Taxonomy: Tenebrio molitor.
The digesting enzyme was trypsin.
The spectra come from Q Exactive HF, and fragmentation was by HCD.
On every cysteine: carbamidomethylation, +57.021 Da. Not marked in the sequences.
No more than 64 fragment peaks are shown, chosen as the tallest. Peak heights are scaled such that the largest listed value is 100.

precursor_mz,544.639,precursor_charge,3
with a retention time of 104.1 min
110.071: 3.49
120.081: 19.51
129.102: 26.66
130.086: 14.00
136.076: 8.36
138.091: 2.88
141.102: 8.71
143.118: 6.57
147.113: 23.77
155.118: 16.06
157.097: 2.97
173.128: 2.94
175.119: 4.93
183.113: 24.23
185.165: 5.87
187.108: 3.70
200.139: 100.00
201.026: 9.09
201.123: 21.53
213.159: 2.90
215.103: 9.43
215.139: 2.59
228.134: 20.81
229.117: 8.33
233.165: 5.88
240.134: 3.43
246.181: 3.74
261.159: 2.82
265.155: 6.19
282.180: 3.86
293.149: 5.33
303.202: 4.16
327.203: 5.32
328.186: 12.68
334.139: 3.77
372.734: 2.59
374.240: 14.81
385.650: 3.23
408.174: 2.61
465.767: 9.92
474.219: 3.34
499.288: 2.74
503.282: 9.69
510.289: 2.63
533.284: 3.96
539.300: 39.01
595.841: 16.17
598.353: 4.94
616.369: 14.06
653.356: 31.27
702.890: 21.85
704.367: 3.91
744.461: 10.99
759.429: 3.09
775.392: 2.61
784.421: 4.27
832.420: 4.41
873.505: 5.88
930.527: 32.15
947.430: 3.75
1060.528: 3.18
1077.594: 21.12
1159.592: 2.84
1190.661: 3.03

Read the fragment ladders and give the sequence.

Charge 3+ and m/z 544.639 put the neutral mass of the precursor at 1630.895 Da.

Beginning at water plus a proton (19.018), read the y ions from the C-terminus:
y1 147.113: +128.095 = K
y2 246.181: +99.068 = V
y3 303.202: +57.021 = G
y4 374.240: +71.038 = A
y5 503.282: +129.042 = E
y6 616.369: +113.087 = L/I
y7 744.461: +128.092 = K
y8 873.505: +129.044 = E
y9 930.527: +57.022 = G
y10 1077.594: +147.067 = F
What remains between the final y ion and the whole peptide (MH+)? 554.31 = a gap (residues unknown)

b series, read from the N-terminus, beginning at a proton (1.007):
b2 228.134: +227.127 = possibly A + R, or L/I + N, or Q + V
b3 327.203: +99.069 = V

Given the precursor mass, the b ion at 327.203 and the y ion at 1077.594 break bonds that are 228.11 apart: possibly D + L/I, or E + V, or M + P

Result: <gap 227.127>V<gap 228.11>FGEKLEAGVK, incomplete where a mass is shown. L is written for L/I.

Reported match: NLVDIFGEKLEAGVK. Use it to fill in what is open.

- NL: calculated 227.127, observed 227.127
- DI: calculated 228.111, observed 228.11
Whole peptide: calculated 1630.893 Da, measured 1630.895.

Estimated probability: 0.99
Explained peaks:
120.081	imm(F)
129.102	y1-H2O
130.086	y1-NH3
147.113	y1
157.097	int(GV)
185.165	int(LV-CO)
187.108	int(VD-CO)
200.139	a2
201.123	int(DI-CO)
213.159	int(LV)
215.103	int(VD)
228.134	b2
229.117	int(DI)
233.165	int(IF-CO)
246.181	y2
261.159	int(IF)
303.202	y3
327.203	b3
328.186	int(LVD)
334.139	int(FGE)
372.734	y7++
374.240	y4
465.767	y9++
503.282	y5
539.300	y10++
595.841	y11++
598.353	y6-H2O
616.369	y6
653.356	y12++
702.890	y13++
744.461	y7
759.429	y14++
873.505	y8
930.527	y9
1077.594	y10